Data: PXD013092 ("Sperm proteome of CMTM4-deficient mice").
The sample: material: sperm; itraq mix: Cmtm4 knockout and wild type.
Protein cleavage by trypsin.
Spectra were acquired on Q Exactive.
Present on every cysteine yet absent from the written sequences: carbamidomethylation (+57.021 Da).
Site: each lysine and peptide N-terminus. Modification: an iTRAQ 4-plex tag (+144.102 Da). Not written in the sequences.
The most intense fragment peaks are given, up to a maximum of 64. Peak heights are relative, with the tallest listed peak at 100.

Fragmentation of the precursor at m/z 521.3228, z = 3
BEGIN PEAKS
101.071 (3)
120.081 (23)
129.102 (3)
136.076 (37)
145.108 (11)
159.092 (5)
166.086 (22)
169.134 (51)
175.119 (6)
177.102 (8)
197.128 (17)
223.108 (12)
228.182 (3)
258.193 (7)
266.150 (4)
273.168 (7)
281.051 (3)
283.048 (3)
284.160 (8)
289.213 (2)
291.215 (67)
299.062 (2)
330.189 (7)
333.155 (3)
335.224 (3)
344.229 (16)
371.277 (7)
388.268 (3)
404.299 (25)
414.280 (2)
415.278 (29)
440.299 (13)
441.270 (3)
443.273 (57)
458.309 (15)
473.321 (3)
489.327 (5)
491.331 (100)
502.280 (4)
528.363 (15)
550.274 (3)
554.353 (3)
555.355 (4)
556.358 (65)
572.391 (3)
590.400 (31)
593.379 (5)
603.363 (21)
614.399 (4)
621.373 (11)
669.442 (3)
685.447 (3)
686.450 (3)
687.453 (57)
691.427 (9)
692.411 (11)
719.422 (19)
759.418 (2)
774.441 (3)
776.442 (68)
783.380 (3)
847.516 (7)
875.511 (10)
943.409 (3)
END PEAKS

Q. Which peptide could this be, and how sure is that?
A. QGLLYGVPVSLK
Estimated confidence: near certain, 99%

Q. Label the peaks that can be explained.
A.
- y3, 491.33
- b6, 776.44
- y1, 291.22
- b4, 556.36
- y5, 687.45
- b3, 443.27
- VP-CO internal, 169.13
- imm(Y), 136.08
- y4, 590.40
- a3, 415.28
- y2, 404.30
- b5, 719.42
- VP internal, 197.13
- y5 2+, 344.23
- a4, 528.36
- intact tag, 145.11
- b7, 875.51
- a5, 691.43
- PVS internal, 284.16
- a7, 847.52
- b2, 330.19
- b1, 273.17
- PVS-H2O internal, 266.15
- y3-H2O, 473.32
- imm(Q), 101.07
- y5-H2O 2+, 335.22
- y4-H2O, 572.39
- y5-H2O, 669.44
- b6-NH3, 759.42